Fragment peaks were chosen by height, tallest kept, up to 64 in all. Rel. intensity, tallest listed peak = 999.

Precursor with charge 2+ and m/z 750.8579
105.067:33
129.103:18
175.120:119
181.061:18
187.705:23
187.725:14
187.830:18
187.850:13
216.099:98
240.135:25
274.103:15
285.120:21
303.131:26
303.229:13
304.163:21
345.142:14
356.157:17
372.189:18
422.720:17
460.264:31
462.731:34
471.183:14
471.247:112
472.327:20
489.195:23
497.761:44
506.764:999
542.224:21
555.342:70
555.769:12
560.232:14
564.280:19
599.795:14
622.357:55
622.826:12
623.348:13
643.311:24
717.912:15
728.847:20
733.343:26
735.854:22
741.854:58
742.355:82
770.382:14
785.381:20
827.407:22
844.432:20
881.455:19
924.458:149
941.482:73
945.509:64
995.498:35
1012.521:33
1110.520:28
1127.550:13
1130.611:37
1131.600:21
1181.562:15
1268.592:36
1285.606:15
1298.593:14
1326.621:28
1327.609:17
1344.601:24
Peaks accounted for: 175.120 = y1, 304.163 = y2, 460.264 = y3, 844.432 = y7, 422.720 = y7²⁺, 941.482 = y8, 471.247 = y8²⁺, 1012.521 = y9, 506.764 = y9²⁺, 1127.550 = y10, 564.280 = y10²⁺, 599.795 = y11²⁺, 1285.606 = y12, 643.311 = y12²⁺, 216.099 = b2, 303.131 = b3, 489.195 = b5, 560.232 = b6, 770.382 = y6-NH3, 827.407 = y7-NH3, 924.458 = y8-NH3, 462.731 = y8-NH3²⁺, 995.498 = y9-NH3, 497.761 = y9-H2O²⁺, 1110.520 = y10-NH3, 555.769 = y10-NH3²⁺, 1181.562 = y11-NH3, 1268.592 = y12-NH3, 285.120 = b3-H2O, 356.157 = b4-H2O, 471.183 = b5-H2O, 542.224 = b6-H2O, 741.854 = parent-H2O²⁺, 274.103 = int. SAD, 345.142 = int. SADA, 742.355 = parent-H2O²⁺+i
Suggested sequence: SQSADAPGPTERER - 0.99
Molecular formula: C59H97N21O25
Monoisotopic mass: 1499.6964 Da
Precursor mass error: +3.2 ppm
Backbone bonds with an ion: 9 of 13
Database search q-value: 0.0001
Protein's organism: Homo sapiens
Measured neutral mass: 1499.701 Da

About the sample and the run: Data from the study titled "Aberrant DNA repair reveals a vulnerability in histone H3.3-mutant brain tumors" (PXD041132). The sample is from Homo sapiens. Experimental condition: strain: U2OS; material: cells (histone gel bands from total extract). Proteolysis: trypsin. Instrument: Q Exactive HF (fragmentation by HCD).